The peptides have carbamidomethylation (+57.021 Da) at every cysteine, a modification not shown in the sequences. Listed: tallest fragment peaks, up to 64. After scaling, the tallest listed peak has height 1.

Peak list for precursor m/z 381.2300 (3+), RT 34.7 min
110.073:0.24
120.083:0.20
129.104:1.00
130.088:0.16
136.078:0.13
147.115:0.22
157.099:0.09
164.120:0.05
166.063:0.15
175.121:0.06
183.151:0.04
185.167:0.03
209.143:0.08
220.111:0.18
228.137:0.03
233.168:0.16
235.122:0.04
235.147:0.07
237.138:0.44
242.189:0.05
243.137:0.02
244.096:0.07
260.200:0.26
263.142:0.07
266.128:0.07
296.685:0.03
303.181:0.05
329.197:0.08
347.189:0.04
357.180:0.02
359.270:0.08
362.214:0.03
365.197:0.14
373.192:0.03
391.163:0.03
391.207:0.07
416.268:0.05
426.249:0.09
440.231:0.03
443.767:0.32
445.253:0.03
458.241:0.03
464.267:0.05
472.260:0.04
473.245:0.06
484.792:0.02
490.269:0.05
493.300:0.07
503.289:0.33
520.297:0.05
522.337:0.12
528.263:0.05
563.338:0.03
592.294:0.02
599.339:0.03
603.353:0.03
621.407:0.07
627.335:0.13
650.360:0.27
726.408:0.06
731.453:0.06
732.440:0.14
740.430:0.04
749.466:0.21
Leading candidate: GVVHQVYVLK
Reliability: very strong, 99%
Explained intensity: 61% | Bond coverage: 8 of 9 | Protein's organism: Homo sapiens | Observed mass: 1140.668 Da | Stretches of unproven order: G1-V2
Peak labels:
129.10: a2
237.14: VH internal
443.77: y7^2
260.20: y2
110.07: imm. H
147.12: y1
749.47: y6
130.09: y1-NH3
365.20: VHQ internal
732.44: y6-NH3
136.08: imm. Y
522.34: y4
157.10: b2
209.14: VH-CO internal
359.27: y3
621.41: y5
263.14: VY internal
235.15: VY-CO internal
493.30: y8^2
266.13: HQ internal
490.27: QVYV internal
242.19: y2-H2O
464.27: VVHQ internal
528.26: HQVY internal
362.21: VYV internal
228.14: QV internal
484.79: y8-NH3^2

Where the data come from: Source species: Homo sapiens. Fragmentation type: HCD.